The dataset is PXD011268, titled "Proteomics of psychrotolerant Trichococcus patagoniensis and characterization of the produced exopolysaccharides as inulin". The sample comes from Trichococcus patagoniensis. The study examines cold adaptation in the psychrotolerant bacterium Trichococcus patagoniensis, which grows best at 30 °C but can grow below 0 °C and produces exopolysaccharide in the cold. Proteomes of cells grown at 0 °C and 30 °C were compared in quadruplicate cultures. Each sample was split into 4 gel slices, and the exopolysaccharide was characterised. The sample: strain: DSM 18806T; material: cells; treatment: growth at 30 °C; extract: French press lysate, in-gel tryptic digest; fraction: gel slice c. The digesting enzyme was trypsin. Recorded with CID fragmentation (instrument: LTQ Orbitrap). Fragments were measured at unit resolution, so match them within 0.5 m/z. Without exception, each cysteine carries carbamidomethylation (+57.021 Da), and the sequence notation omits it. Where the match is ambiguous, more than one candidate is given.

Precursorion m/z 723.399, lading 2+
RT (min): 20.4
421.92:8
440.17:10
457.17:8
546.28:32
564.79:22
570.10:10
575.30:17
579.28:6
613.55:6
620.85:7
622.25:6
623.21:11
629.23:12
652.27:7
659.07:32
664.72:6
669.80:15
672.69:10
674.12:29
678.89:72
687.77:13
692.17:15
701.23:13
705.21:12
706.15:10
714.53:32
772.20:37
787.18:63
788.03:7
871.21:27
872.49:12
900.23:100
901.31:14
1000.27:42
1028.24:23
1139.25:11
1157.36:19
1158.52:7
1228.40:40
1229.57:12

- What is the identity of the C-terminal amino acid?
  A (alanine).

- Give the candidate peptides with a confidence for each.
  TSEKEVILKEAQA 0.99

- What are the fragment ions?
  [(659.07, "y6"), (772.20, "y7 +I"), (871.21, "y8 +V"), (1000.27, "y9 +E"), (564.79, "y10 2+ +K"), (629.23, "y11 2+ +E"), (672.69, "y12 2+ +S"), (674.12, "b6"), (787.18, "b7 +I"), (900.23, "b8 +L"), (1028.24, "b9 +K"), (1157.36, "b10 +E"), (579.28, "b10 2+"), (1228.40, "b11 +A"), (678.89, "b12 2+ +Q"), (714.53, "precursor-H2O 2+"), (788.03, "b7 isotope"), (901.31, "b8 isotope"), (1158.52, "b10 isotope"), (1229.57, "b11 isotope")]

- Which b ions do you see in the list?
  b6, b7, b8, b9, b10, b11 and b12.

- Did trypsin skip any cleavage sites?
  Uncut after K4 and K9; total 2.